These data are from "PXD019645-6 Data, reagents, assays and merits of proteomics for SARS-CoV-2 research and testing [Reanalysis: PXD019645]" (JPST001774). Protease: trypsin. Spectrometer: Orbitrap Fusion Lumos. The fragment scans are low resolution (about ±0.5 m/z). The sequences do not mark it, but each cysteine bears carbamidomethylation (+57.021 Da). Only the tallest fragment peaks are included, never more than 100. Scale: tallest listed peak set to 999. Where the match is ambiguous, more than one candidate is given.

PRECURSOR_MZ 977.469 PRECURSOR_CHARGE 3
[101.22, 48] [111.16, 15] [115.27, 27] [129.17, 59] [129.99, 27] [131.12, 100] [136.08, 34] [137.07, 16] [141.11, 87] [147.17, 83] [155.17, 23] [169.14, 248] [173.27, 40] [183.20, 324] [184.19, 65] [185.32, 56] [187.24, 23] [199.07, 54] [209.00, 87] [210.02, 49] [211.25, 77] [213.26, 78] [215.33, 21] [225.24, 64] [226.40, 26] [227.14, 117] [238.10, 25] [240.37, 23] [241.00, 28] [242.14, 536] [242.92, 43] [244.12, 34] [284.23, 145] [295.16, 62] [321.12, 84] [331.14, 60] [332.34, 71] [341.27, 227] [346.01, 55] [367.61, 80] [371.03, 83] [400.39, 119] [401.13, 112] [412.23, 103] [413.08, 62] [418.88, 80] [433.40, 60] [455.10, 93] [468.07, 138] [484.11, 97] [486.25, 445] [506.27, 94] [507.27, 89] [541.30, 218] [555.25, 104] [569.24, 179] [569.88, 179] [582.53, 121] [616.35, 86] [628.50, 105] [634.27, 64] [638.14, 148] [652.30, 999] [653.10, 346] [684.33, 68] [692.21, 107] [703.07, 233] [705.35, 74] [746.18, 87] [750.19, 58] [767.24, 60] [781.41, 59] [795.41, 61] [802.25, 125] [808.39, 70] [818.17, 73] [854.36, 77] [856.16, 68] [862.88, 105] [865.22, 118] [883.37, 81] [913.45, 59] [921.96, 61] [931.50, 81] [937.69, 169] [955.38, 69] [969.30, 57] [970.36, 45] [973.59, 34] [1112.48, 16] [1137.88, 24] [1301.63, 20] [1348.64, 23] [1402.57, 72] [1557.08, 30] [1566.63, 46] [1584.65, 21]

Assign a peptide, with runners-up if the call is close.
#1 IQVSSEKEAAPDAGAEPIPADSDPAYSSK [0.99]

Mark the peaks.
147.17 y1
321.12 y3
484.11 y4
555.25 y5
652.30 y6
767.24 y7
854.36 y8
969.30 y9
569.24 y11(2+)
242.14 b2
341.27 b3
628.50 b12(2+)
692.21 b14(2+)
129.17 y1-H2O
634.27 y6-H2O
883.37 b8-H2O
955.38 b9-NH3
616.35 a6
136.08 immonium Y

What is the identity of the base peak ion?
Peak m/z 652.30 -> y6: the last 6 residues (PAYSSK), charge 1+.

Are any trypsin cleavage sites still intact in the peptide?
The peptide has 1, after K7.

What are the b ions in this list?
b2, b3, b12 and b14.